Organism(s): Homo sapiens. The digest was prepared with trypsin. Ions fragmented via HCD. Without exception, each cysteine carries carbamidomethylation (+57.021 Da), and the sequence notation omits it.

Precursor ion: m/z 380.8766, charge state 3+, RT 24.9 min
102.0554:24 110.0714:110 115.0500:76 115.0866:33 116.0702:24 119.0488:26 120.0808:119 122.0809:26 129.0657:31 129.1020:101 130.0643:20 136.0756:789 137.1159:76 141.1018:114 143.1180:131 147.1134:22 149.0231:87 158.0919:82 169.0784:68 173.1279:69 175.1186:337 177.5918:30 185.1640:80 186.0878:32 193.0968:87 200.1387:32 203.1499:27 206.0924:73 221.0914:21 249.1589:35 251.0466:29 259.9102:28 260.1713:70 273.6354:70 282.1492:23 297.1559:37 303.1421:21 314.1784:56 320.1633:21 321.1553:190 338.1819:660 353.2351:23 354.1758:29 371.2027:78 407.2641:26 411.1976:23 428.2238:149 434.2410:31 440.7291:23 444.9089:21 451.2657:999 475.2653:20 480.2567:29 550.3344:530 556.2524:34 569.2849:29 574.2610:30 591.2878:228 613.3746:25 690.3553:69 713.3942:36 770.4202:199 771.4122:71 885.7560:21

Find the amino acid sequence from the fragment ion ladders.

Precursor m/z 380.8766, charge 3+, neutral mass 1139.608 Da.

y ions in order from the C-terminus, measured from water plus a proton (19.018):
y1 175.1186: +156.1008 = R
y2 338.1819: +163.0633 = Y
y3 451.2657: +113.0838 = L/I
y4 550.3344: +99.0687 = V
y5 713.3942: +163.0598 = Y
y6 770.4202: +57.0260 = G
Delta mass, final y ion to intact peptide (MH+): 370.20 = a stretch of undetermined residues

The b series is read from the N-terminus and starts from a proton (1.007):
b ion 115.0500: +114.0427 = maybe N, or G + G
b ion 371.2027: +256.1527 = a mass that would fit K + Q
b ion 428.2238: +57.0211 = G
b ion 591.2878: +163.0640 = Y
b ion 690.3553: +99.0675 = V
How far from the last b ion to MH+ minus water? 432.25 = a stretch of undetermined residues

What the steps support is [114.0427 Da][256.1527 Da]GYVLYR; they leave the rest open. I and L are not distinguished.

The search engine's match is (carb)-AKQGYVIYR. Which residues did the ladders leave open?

(carb)-A weighs 114.043, for the gap of 114.0427.
KQ weighs 256.154, for the gap of 256.1527.
Calculated mass 1139.609 Da; observed 1139.608 Da.

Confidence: 0.99
Explained peaks:
175.12 → y1
338.18 → y2
451.27 → y3
550.33 → y4
713.39 → y5
770.42 → y6
115.05 → b1
371.20 → b3
428.22 → b4
591.29 → b5
690.36 → b6
158.09 → y1-NH3
321.16 → y2-NH3
434.24 → y3-NH3
354.18 → b3-NH3
177.59 → b3-NH3²⁺
411.20 → b4-NH3
574.26 → b5-NH3
186.09 → int QG
193.10 → int GY-CO
221.09 → int GY
136.08 → imm Y